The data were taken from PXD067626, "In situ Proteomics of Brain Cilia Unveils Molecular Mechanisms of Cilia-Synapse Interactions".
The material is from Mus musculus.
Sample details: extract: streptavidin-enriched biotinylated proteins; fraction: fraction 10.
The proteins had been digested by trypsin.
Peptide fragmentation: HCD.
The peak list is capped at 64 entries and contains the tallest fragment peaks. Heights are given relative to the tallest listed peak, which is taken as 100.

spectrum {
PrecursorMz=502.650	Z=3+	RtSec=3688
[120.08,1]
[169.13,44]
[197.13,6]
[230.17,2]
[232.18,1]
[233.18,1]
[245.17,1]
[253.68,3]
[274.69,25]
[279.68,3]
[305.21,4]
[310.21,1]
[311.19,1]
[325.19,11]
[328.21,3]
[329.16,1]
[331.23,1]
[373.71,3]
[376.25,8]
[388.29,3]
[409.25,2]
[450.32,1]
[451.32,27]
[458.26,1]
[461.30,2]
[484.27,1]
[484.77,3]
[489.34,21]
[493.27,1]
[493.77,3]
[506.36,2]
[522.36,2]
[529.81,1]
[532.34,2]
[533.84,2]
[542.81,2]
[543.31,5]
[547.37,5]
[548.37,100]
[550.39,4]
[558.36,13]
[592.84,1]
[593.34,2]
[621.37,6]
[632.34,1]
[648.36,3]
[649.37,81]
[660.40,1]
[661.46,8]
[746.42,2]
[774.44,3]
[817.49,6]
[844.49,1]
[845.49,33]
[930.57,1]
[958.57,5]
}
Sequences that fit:
  [+304.2071]-ALC[+57.0215]PVIPK[+304.2071]	almost certain, 99%
Modifications: a TMTpro tag on the N-terminus, carbamidomethylation on C3 and a TMTpro tag on K8 | Theoretical neutral mass: 1504.9297 Da | Bonds covered: 7 of 7 | Protein: Polyribonucleotide nucleotidyltransferase 1, mitochondrial (Pnpt1, Q8K1R3) | Position in protein: 457-464 | Organism: Mus musculus | Neutral mass: 1504.928 Da
Peaks accounted for:
169.13: internal-PV-CO
197.13: internal-PV
274.69: y2++
305.21: cleaved tag
310.21: internal-PVI
331.23: y3++
376.25: b1
451.32: y1
489.34: b2
548.37: y2
621.37: a3
649.37: b3
661.46: y3
746.42: b4
817.49: a5
845.49: b5
930.57: a6
958.57: b6